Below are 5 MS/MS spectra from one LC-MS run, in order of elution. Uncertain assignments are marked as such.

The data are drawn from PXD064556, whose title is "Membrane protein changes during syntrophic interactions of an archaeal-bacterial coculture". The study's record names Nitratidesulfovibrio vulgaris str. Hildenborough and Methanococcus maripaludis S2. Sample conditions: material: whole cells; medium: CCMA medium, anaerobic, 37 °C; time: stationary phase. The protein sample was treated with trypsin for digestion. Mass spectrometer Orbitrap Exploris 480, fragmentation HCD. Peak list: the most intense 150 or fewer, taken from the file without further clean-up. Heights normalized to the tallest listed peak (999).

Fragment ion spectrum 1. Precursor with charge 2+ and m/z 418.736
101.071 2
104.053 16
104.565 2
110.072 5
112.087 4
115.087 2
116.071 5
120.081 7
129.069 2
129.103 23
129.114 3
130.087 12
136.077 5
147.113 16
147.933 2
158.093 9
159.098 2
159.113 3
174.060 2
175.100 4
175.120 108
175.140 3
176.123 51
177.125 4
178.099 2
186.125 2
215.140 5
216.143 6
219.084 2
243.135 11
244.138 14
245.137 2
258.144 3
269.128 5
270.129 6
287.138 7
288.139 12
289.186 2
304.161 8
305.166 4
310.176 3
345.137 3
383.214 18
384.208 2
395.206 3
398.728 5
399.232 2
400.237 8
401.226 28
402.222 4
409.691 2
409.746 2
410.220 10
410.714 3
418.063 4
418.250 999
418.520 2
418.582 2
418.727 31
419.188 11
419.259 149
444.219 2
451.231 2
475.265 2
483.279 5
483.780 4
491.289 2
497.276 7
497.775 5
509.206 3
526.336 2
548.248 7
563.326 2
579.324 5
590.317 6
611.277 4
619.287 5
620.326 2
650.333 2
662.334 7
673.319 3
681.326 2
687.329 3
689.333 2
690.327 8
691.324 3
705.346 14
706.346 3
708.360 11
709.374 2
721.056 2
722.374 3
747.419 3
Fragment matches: nothing assigned
Putative IDs: unassigned

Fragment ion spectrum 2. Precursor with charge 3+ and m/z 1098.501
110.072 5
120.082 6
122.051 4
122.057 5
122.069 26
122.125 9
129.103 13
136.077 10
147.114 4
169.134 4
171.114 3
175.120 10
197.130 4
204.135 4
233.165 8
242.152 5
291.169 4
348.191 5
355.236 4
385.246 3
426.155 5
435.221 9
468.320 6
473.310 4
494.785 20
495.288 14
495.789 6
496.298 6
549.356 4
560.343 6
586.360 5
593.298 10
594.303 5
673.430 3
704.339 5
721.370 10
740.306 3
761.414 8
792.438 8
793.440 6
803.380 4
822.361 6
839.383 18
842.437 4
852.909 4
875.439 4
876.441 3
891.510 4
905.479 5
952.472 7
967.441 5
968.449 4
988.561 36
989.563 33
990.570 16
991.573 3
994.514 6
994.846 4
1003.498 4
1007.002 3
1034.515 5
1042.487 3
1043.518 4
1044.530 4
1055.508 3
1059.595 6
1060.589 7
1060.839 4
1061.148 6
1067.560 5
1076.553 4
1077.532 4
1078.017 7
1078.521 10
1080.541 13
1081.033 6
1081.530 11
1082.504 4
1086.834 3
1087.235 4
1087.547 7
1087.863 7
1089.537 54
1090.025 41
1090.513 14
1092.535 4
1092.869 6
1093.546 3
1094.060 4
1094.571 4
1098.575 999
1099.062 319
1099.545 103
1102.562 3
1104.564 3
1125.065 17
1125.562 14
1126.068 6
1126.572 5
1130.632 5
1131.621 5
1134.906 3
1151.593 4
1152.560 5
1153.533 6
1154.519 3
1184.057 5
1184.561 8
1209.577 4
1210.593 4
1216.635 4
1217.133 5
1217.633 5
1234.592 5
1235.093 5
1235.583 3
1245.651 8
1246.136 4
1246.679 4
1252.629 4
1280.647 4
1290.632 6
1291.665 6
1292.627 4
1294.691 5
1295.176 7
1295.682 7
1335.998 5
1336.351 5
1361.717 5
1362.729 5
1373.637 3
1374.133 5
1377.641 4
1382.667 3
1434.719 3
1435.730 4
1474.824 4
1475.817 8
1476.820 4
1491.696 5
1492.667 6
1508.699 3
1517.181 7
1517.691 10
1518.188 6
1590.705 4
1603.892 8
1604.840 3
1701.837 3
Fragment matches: nothing assigned
Putative IDs: none found

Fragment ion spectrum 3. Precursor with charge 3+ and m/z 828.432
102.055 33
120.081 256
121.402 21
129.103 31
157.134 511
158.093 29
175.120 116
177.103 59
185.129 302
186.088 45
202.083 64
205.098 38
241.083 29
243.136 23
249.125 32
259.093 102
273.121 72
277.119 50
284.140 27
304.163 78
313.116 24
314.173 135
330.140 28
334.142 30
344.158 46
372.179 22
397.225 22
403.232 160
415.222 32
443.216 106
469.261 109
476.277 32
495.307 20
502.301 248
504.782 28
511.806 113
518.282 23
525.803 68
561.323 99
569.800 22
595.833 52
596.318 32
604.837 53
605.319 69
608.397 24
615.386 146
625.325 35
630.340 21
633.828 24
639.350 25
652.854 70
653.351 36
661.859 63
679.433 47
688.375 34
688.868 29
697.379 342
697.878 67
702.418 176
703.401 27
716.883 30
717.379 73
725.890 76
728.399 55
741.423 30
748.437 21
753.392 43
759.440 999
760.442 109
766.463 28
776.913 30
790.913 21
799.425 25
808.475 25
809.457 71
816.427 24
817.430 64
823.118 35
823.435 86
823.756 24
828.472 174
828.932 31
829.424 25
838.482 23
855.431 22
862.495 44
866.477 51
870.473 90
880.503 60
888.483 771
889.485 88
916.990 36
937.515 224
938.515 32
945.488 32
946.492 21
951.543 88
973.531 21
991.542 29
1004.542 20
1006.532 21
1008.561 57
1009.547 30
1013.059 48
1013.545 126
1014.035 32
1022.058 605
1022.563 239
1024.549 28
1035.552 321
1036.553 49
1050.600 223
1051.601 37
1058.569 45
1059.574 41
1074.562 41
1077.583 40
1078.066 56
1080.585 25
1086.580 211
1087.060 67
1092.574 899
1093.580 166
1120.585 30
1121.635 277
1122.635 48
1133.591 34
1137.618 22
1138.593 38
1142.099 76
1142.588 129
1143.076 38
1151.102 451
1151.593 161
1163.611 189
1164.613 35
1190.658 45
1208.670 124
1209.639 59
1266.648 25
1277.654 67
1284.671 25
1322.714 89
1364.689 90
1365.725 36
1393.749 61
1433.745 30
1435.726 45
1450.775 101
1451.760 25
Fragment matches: nothing assigned
Putative IDs: no peptide assigned
Some peaks fit a peptide that may have been co-isolated: AIEEPLRQIASNAGFEGSIVVER, 3+, precursor 829.11. Ions: y1 175.120, b2 185.129, y2 304.163, b3 314.173, y3 403.232, b4 443.216, y4 502.301, y5 615.386, b6 653.351, y6 702.418, y7 759.440, b7 809.457, y8 888.483, b8 937.515, y9 1035.552, b9 1050.600, y10 1092.574, b10 1121.635, y11 1163.611, b11 1208.670, y12 1277.654, b12 1322.714, y13 1364.689, b13 1393.749, y14 1435.726

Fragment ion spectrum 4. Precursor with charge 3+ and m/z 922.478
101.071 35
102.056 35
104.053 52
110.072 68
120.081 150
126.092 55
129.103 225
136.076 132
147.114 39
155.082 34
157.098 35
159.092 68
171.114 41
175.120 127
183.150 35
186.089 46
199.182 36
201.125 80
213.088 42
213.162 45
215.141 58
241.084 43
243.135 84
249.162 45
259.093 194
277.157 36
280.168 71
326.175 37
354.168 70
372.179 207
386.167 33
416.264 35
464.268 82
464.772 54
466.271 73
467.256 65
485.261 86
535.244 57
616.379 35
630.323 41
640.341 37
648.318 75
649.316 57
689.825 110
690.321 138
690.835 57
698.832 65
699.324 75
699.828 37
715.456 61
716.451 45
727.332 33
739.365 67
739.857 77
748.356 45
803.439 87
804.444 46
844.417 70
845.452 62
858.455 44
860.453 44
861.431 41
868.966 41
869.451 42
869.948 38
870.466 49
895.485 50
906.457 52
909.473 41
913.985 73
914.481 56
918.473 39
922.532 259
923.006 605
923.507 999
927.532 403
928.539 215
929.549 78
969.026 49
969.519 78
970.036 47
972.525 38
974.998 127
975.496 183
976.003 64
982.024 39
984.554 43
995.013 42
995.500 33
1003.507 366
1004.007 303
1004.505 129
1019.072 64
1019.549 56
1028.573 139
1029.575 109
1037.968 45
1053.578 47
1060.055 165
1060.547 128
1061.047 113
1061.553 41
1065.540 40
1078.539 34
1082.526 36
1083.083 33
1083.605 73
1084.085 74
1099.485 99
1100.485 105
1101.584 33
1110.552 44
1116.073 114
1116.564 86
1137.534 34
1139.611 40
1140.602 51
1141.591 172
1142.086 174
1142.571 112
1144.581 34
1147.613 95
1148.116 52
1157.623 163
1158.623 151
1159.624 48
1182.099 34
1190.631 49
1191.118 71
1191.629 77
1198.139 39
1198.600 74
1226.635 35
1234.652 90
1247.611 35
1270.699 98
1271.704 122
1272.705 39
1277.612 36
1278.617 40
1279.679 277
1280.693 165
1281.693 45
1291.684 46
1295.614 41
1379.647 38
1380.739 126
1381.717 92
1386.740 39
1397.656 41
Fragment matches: nothing assigned
Putative IDs: no peptide assigned

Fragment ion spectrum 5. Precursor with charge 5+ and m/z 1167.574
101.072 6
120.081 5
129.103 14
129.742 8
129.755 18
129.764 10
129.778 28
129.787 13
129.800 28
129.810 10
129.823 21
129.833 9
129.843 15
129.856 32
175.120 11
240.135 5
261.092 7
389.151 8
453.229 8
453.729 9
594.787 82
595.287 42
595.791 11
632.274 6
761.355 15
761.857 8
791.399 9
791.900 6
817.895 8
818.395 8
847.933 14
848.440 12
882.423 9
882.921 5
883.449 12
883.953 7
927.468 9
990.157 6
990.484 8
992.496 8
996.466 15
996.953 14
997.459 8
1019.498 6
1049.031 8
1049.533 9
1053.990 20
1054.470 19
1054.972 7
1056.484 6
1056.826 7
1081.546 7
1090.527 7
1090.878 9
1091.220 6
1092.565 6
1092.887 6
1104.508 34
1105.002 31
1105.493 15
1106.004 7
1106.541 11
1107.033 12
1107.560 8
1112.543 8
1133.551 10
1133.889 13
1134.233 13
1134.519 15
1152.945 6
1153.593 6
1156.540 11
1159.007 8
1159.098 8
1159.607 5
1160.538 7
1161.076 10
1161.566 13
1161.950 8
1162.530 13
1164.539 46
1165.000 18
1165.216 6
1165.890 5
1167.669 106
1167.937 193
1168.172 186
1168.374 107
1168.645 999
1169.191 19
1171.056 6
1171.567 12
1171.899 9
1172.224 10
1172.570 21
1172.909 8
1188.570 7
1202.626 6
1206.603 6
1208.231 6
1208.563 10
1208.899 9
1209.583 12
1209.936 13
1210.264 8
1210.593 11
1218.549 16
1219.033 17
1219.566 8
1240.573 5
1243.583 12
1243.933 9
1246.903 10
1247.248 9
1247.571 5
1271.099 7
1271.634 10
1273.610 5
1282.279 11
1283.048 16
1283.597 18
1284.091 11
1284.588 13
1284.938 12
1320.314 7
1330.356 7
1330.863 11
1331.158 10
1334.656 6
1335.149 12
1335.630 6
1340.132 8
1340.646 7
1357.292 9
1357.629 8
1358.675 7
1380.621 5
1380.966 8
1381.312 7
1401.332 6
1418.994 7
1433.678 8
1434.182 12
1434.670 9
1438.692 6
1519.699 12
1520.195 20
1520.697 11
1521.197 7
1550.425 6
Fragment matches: nothing assigned
Putative IDs: none found